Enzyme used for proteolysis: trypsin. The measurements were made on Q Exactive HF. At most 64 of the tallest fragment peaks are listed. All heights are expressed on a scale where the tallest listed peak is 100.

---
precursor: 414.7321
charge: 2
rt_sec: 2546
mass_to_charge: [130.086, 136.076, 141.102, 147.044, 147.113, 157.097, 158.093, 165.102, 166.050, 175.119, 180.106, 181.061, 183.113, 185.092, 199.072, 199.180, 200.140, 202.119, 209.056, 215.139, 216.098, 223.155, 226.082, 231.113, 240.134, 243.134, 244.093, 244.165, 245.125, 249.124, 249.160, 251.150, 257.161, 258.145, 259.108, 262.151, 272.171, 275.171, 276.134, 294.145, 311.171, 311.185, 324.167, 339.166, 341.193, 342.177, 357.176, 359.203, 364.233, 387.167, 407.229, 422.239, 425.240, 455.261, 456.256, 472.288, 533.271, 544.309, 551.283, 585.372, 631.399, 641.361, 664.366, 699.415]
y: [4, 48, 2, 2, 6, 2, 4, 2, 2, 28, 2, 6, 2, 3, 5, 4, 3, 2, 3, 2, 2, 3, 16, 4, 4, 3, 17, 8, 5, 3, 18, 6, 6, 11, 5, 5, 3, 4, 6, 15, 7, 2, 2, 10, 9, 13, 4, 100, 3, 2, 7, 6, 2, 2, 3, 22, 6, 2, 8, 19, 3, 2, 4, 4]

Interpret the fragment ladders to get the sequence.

For precursor m/z 414.7321 and charge 2+: neutral mass 827.450 Da.

y series, C-terminal residue first, counted from water plus a proton (19.018):
y1 175.119: +156.101 = R
y2 262.151: +87.032 = S
y3 359.203: +97.052 = P
y4 472.288: +113.085 = L/I
y5 585.372: +113.084 = L/I
y6 699.415: +114.043 = N
From the final y ion to the full peptide (MH+): 129.04 = E

b series from the N-terminal end, starting value H+ (1.007):
b2 244.093: +243.086 = a gap (could be D + Q, or E + N, or G + W, in either order)
b3 357.176: +113.083 = L/I

The assignment is ENLIPSR, and calculation gives its mass as 827.450 Da. The steps do not tell L from I, so the letters chosen there are not shown by the ladders.

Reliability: 99%
Explained peaks: 175.119 -> y1, 262.151 -> y2, 359.203 -> y3, 472.288 -> y4, 585.372 -> y5, 699.415 -> y6, 244.093 -> b2, 357.176 -> b3, 158.093 -> y1-NH3, 245.125 -> y2-NH3, 341.193 -> y3-H2O, 342.177 -> y3-NH3, 455.261 -> y4-NH3, 226.082 -> b2-H2O, 339.166 -> b3-H2O, 216.098 -> a2, 157.097 -> int(PS-CO), 185.092 -> int(PS)